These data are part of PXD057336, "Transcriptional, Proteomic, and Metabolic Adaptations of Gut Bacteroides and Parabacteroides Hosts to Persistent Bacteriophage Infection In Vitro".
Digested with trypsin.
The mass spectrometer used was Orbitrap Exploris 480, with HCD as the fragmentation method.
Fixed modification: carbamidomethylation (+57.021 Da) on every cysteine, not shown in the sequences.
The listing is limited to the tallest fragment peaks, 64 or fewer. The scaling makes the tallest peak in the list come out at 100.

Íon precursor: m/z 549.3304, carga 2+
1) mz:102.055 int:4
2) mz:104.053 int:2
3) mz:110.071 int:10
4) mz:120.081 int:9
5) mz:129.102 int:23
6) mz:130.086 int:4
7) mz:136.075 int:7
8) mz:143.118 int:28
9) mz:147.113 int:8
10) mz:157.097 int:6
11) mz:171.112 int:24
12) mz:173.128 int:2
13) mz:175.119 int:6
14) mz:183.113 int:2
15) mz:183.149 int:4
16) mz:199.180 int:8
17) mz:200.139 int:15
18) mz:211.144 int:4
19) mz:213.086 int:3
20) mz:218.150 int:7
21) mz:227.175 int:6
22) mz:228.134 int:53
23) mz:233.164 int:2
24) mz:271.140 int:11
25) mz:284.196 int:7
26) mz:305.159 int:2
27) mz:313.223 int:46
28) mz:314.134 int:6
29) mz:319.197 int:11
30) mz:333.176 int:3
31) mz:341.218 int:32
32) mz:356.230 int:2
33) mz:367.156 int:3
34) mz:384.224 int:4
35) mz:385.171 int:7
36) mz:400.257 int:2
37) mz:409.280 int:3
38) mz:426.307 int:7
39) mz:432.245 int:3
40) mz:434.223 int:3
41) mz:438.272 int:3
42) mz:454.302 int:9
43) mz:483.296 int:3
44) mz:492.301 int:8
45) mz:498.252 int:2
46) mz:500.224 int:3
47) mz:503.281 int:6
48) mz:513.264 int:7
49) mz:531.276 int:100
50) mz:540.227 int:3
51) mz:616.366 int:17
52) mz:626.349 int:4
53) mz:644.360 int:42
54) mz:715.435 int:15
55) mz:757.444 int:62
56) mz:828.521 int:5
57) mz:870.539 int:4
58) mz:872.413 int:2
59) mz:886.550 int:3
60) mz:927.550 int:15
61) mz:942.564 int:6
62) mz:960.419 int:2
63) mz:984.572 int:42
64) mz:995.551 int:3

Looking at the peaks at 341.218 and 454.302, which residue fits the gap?
Spacing 113.084 -> leucine or isoleucine (L/I), residue mass 113.084.

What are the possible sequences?
IGGIIIPDTAK
How sure: 0.99
Close rivals: none in contention

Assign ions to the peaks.
y1-18 = 129.102 | y1-17 = 130.086 | a2 = 143.118 | y1 = 147.113 | b2 = 171.112 | IP-28 internal = 183.149 | II-28 internal = 199.180 | a3 = 200.139 | IP internal = 211.144 | PD internal = 213.086 | y2 = 218.150 | II internal = 227.175 | b3 = 228.134 | GII internal = 284.196 | a4 = 313.223 | PDT internal = 314.134 | y3 = 319.197 | b4 = 341.218 | PDTA internal = 385.171 | a5 = 426.307 | y4 = 434.223 | b5 = 454.302 | y5-18 = 513.264 | y5 = 531.276 | y6-18 = 626.349 | y6 = 644.360 | y7 = 757.444 | y9 = 927.550 | y10 = 984.572